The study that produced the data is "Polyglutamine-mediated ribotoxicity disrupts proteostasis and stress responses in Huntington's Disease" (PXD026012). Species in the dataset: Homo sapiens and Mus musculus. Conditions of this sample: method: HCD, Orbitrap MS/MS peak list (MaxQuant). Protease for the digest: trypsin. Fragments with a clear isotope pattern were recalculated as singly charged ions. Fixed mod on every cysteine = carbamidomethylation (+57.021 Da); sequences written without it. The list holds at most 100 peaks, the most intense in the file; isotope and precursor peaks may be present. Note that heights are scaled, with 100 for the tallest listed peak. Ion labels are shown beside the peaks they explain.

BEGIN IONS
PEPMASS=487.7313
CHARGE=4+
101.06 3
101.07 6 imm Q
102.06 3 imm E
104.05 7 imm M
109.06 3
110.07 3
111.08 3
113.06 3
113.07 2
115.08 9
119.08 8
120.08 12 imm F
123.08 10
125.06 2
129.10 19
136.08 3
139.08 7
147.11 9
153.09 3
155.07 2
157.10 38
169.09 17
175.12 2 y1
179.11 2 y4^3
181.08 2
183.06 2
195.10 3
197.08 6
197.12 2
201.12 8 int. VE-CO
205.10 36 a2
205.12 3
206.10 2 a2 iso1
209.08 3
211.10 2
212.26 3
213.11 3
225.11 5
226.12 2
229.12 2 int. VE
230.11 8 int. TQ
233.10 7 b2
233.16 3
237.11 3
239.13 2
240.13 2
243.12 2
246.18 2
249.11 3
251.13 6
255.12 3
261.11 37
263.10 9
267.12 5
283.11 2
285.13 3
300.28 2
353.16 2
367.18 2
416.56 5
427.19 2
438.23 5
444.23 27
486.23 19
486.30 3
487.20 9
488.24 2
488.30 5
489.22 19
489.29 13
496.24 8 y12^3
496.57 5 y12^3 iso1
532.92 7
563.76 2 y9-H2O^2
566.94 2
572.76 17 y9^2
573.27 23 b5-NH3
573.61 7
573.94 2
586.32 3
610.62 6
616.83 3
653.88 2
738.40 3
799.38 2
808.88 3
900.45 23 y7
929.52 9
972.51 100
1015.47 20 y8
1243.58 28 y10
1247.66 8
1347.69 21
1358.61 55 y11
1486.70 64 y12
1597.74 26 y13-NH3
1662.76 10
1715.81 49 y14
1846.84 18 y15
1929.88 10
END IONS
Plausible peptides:
- TMTQKDVEDMFSRFGR | high
Molecular formula: C82H130N24O27S2
Intensity explained: 43%
Bond coverage: 10 of 15
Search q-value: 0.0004
Measured neutral mass: 1946.896 Da
Order taken from the database: T3-Q4, M10-S12, R13-G15